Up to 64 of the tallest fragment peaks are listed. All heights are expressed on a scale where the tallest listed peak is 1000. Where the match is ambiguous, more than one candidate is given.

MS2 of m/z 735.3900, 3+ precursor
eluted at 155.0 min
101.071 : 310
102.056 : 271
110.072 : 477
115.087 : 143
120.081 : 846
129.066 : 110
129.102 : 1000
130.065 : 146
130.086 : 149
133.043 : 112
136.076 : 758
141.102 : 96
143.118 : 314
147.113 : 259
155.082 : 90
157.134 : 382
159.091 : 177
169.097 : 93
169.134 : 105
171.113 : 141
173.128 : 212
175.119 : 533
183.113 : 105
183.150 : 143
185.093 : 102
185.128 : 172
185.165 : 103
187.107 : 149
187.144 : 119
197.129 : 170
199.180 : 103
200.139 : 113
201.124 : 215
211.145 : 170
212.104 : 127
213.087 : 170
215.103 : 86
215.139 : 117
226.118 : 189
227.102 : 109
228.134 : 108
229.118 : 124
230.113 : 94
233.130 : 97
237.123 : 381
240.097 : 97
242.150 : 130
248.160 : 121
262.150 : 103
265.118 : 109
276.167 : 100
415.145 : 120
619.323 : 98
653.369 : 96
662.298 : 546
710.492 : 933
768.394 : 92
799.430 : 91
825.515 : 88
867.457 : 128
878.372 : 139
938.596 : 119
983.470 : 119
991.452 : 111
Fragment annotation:
y1 +R	175.12
y6	710.49
y7 +D	825.52
y8 +I	938.60
b2-NH3	240.10
a1	101.07
immonium Y	136.08
Best match: QQKYTQNDLM[Oxidation]IDPLIVLR - tentative
Neutral mass: 2203.148 Da

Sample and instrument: Organism: Homo sapiens. Sample details: material: peripheral blood mononuclear cells; treatment: untreated control; extract: nuclear proteins; method: Q Exactive LC-MS/MS. Protease: trypsin. Which fragmentation method? HCD.